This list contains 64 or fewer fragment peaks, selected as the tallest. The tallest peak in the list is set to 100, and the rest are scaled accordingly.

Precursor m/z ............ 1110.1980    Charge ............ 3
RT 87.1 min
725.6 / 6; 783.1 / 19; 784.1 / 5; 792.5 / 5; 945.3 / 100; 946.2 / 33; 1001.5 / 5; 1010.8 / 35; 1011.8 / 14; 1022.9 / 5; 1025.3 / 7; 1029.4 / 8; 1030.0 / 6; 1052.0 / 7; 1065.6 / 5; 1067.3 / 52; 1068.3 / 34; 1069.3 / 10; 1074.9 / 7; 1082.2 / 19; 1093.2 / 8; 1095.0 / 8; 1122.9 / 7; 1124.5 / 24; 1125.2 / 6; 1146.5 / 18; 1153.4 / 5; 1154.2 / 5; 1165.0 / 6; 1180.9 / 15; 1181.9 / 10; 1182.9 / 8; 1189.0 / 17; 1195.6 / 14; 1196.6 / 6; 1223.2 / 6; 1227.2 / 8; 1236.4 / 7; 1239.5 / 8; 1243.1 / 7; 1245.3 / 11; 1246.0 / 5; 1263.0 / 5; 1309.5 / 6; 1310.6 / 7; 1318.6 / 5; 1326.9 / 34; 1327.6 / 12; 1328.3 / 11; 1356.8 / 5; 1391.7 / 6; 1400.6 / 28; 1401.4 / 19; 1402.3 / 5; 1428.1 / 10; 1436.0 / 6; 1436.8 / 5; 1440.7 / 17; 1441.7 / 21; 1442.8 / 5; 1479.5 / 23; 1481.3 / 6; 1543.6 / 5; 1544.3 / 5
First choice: DQQSAFYEILNMPNLN[+0.9840]EEQRN[+0.9840]GFIQSLK, possible, 55%; alternatively DQQSAFYEILNMPNLNEEQ[+0.9840]RN[+0.9840]GFIQSLK, unlikely, 15%; alternatively DQQSAFYEILNMPN[+0.9840]LNEEQRN[+0.9840]GFIQSLK, unlikely, 10%
Too few site-determining ions to place the modification firmly.
Protein: Immunoglobulin G-binding protein A (spa, P38507)
Taxon: Staphylococcus aureus
Peak identities (first sequence): 792.5 = y7, 783.1 = y13 2+, 945.3 = y16 2+, 1010.8 = y17 2+, 1067.3 = y18 2+, 1180.9 = y20 2+, 1245.3 = y21 2+, 1326.9 = y22 2+, 1400.6 = y23 2+, 1479.5 = y25 2+, 1195.6 = b10, 1440.7 = b12, 1428.1 = b24 2+, 1124.5 = y19 2+ or b19-H2O 2+, 1196.6 = b10 isotope

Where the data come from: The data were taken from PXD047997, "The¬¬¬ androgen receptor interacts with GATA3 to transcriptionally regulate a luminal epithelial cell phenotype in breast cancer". Sample from Homo sapiens. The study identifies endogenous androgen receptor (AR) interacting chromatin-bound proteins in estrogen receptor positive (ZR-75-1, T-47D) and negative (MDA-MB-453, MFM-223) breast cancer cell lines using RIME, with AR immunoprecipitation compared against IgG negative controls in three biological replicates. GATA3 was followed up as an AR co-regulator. The sample: material: breast cancer cell line chromatin; extract: chromatin immunoprecipitation (RIME). Peptides were generated by digestion with trypsin. Run on LTQ Orbitrap Velos, fragmented with CID. Fragment masses are of low resolution, good to about 0.5 m/z.